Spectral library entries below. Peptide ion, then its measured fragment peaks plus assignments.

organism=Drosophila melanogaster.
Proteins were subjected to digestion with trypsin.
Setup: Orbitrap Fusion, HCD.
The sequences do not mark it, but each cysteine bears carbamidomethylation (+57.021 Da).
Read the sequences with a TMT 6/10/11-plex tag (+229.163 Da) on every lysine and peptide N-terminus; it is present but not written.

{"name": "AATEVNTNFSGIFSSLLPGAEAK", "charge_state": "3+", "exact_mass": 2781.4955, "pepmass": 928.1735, "mz_values": [110.071, 111.741, 120.081, 124.185, 136.076, 143.118, 148.191, 159.091, 173.129, 198.087, 227.961, 230.170, 235.108, 242.363, 254.926, 274.121, 292.436, 304.129, 327.166, 369.214, 376.276, 393.233, 404.479, 447.313, 452.957, 456.572, 458.750, 484.746, 505.317, 506.765, 507.260, 507.316, 529.317, 576.353, 589.306, 602.335, 614.810, 628.384, 652.329, 701.403, 704.414, 801.466, 815.447, 914.552, 916.493, 1008.615, 1030.539, 1109.895, 1321.653, 1491.625, 2240.068, 2359.637, 2629.521], "intensity_values": [215, 72, 544, 83, 290, 86, 72, 71, 99, 88, 605, 630, 86, 79, 82, 79, 70, 89, 72, 75, 300, 76, 84, 208, 76, 82, 180, 77, 180, 107, 112, 85, 81, 110, 393, 242, 100, 95, 105, 261, 193, 999, 359, 151, 132, 102, 370, 95, 223, 99, 142, 96, 92], "ion": ["", "", "immonium F", "", "", "", "", "", "", "", "", "whole tag", "internal-FS", "", "", "", "", "", "", "", "y1", "", "", "y2", "", "", "", "", "y8-H2O 2+", "", "", "", "", "y3", "", "b4", "", "", "", "b5", "y5", "y6", "b6", "y7", "b7", "", "b8", "", "b11", "", "", "", ""]}
Confidence in the match: 0.99

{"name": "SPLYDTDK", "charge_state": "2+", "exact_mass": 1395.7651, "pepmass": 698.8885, "mz_values": [110.071, 112.360, 112.500, 136.076, 166.318, 173.149, 175.119, 175.156, 176.159, 176.166, 183.149, 188.159, 191.103, 206.626, 207.038, 211.144, 213.087, 227.956, 227.965, 229.166, 230.169, 242.676, 248.180, 254.425, 284.674, 287.191, 289.206, 293.027, 317.201, 323.875, 345.197, 358.227, 359.213, 359.247, 365.398, 371.845, 376.275, 384.244, 394.489, 422.738, 473.255, 473.326, 489.235, 490.317, 499.344, 514.138, 527.338, 544.328, 592.348, 604.292, 707.377, 805.431, 805.486, 851.412, 870.439, 1021.506, 1039.537, 1080.577, 1167.607, 1238.529, 1238.636, 1239.651, 1241.667, 1242.658], "intensity_values": [78, 37, 44, 77, 44, 116, 42, 40, 62, 43, 93, 65, 41, 39, 36, 92, 48, 85, 75, 39, 999, 43, 40, 36, 38, 50, 194, 38, 265, 41, 64, 43, 104, 47, 41, 35, 400, 39, 35, 46, 50, 66, 36, 50, 84, 38, 63, 51, 234, 40, 151, 218, 45, 52, 184, 92, 46, 298, 99, 40, 183, 242, 120, 159], "ion": ["", "", "", "immonium Y", "", "", "", "", "", "", "", "", "", "", "", "", "", "", "", "", "whole tag", "", "", "", "", "", "a1", "", "b1", "", "", "", "", "y1-NH3", "", "", "y1", "", "", "", "", "", "internal-PLYD", "", "a3", "", "b3", "", "y3", "", "y4", "b5", "", "", "y5", "b7", "", "y7", "", "", "", "", "", ""]}
Confidence in the match: 0.95

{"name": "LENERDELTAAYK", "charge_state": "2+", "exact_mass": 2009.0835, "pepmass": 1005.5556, "mz_values": [230.169, 343.253, 345.196, 376.275, 472.297, 477.323, 533.277, 539.339, 586.341, 590.407, 610.377, 648.362, 668.345, 681.413, 687.385, 691.453, 701.366, 715.381, 770.404, 782.459, 829.465, 871.482, 889.500, 895.545, 926.986, 928.991, 952.019, 969.482, 973.029, 974.031, 976.033, 984.036, 985.039, 986.510, 987.512, 988.532, 997.045, 997.537, 1024.584, 1087.557, 1098.528, 1116.560, 1139.611, 1212.611, 1373.725, 1384.691, 1444.771, 1455.730, 1472.760, 1607.824, 1635.822, 1652.828, 1653.834, 1781.928, 1791.923, 1792.937, 1834.957, 1835.942, 1838.954, 1839.935, 1851.960, 1852.968, 1855.973, 1856.969], "intensity_values": [756, 81, 60, 381, 106, 78, 71, 209, 60, 60, 178, 88, 57, 100, 54, 58, 69, 65, 197, 97, 59, 70, 54, 68, 114, 70, 85, 69, 58, 479, 141, 113, 133, 144, 145, 77, 243, 783, 101, 59, 56, 85, 57, 63, 54, 64, 84, 59, 90, 149, 98, 77, 240, 176, 55, 74, 74, 265, 169, 79, 78, 999, 469, 619], "ion": ["whole tag", "b1", "", "y1", "b2", "", "", "y2", "b3", "", "y3", "y9 2+", "", "y4", "a4", "", "", "b4", "", "y5", "", "b5", "", "y6", "", "", "", "b6-NH3", "", "", "", "", "", "b6", "b6 M+1", "", "p-NH3 2+", "", "y7", "", "b7-NH3", "", "y8", "", "", "", "", "", "", "", "", "", "", "", "", "", "", "", "", "", "", "", "", ""]}
Confidence in the match: 0.90

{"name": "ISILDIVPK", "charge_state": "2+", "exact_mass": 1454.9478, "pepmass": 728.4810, "mz_values": [110.071, 120.081, 120.938, 123.734, 124.510, 135.778, 136.076, 148.705, 159.092, 173.128, 175.119, 176.159, 180.053, 180.066, 180.107, 188.159, 201.122, 214.887, 217.134, 227.961, 230.169, 254.149, 257.382, 299.283, 315.202, 315.259, 335.075, 339.800, 343.254, 345.572, 358.228, 360.227, 376.276, 430.285, 436.460, 473.328, 482.256, 515.375, 543.370, 544.294, 570.382, 572.396, 615.329, 627.400, 656.457, 657.376, 685.478, 700.451, 771.481, 800.508, 884.563, 913.592, 938.571, 983.634, 1113.706, 1431.072, 1463.190], "intensity_values": [137, 270, 45, 44, 45, 41, 175, 42, 44, 47, 43, 50, 49, 41, 48, 61, 55, 42, 59, 403, 813, 52, 43, 40, 62, 182, 47, 44, 309, 40, 50, 41, 227, 278, 53, 999, 69, 116, 182, 85, 114, 144, 431, 122, 90, 54, 83, 124, 777, 103, 280, 68, 45, 192, 83, 48, 60], "ion": ["", "", "", "", "", "", "", "", "", "internal-SI-CO", "", "", "", "", "", "", "internal-SI", "", "", "", "whole tag", "", "", "", "", "a1", "", "", "b1", "", "", "", "y1", "b2", "", "y2", "", "a3", "b3", "", "", "y3", "", "", "b4", "", "y4", "", "b5", "y5", "b6", "y6", "", "b7", "y8", "", ""]}
Confidence in the match: 0.99

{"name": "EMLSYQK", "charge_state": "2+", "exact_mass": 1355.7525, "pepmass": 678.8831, "mz_values": [110.071, 120.080, 136.076, 147.113, 173.149, 175.119, 176.160, 177.102, 186.153, 188.159, 227.960, 230.160, 230.169, 248.180, 258.144, 262.118, 301.244, 329.238, 331.217, 359.212, 376.275, 377.238, 393.233, 400.276, 433.296, 462.259, 473.330, 490.253, 499.344, 504.334, 506.316, 561.357, 575.342, 591.366, 594.833, 598.412, 603.337, 637.380, 667.398, 686.895, 690.369, 696.325, 754.429, 756.480, 759.408, 815.936, 825.439, 842.363, 853.433, 858.478, 867.514, 870.458, 878.457, 957.547, 981.495, 998.552, 999.500, 1028.587, 1127.592, 1198.620, 1199.681, 1201.642, 1202.614, 1202.703], "intensity_values": [173, 105, 75, 68, 80, 75, 67, 92, 56, 99, 104, 55, 999, 226, 42, 44, 70, 88, 150, 269, 358, 48, 67, 88, 55, 41, 38, 231, 62, 170, 47, 60, 61, 48, 70, 50, 172, 54, 89, 95, 187, 76, 179, 41, 46, 44, 61, 49, 87, 75, 52, 44, 42, 48, 61, 83, 63, 105, 64, 308, 71, 101, 43, 40], "ion": ["", "", "immonium Y", "", "", "", "", "", "", "", "", "", "whole tag", "", "", "", "", "", "a1", "b1", "y1", "", "", "", "", "a2", "", "b2", "", "y2", "", "", "a3", "", "", "", "b3", "", "y3", "", "b4", "", "y4", "", "", "", "a5", "", "b5", "", "y5", "", "", "", "b6", "y6", "", "", "", "", "", "", "", ""]}
Confidence in the match: 0.99